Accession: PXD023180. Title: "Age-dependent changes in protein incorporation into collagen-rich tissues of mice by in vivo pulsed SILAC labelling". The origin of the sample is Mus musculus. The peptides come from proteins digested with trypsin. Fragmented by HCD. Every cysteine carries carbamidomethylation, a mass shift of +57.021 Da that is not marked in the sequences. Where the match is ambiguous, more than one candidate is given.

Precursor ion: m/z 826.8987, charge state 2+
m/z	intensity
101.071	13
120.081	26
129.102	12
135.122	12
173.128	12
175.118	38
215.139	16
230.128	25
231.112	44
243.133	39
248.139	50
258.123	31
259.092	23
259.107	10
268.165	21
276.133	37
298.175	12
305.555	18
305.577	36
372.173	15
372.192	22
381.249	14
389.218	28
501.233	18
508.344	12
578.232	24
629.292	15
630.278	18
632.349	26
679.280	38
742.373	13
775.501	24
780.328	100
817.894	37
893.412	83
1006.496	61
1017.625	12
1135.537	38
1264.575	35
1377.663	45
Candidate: QFLEELLTTQCDR 99%
Mods: only the fixed ones | Chemical formula: C70H113N19O25S | Theoretical neutral mass: 1651.7876 Da | Bond coverage: 9 of 12
Marked peaks:
* 780.328 = y6
* 893.412 = y7
* 1006.496 = y8
* 248.139 = a2
* 1377.663 = y11
* 243.133 = LE internal
* 679.280 = y5
* 175.118 = y1
* 1135.537 = y9
* 817.894 = parent-H2O^2+
* 276.133 = b2
* 1264.575 = y10
* 258.123 = b2-H2O
* 389.218 = b3
* 120.081 = immonium F
* 578.232 = y4
* 259.092 = EE internal
* 372.192 = b3-NH3
* 630.278 = b5-NH3
* 501.233 = b4-NH3
* 215.139 = LT internal
* 629.292 = b5-H2O
* 372.173 = LEE internal
* 742.373 = b6-H2O
* 101.071 = a1
* 259.107 = b2-NH3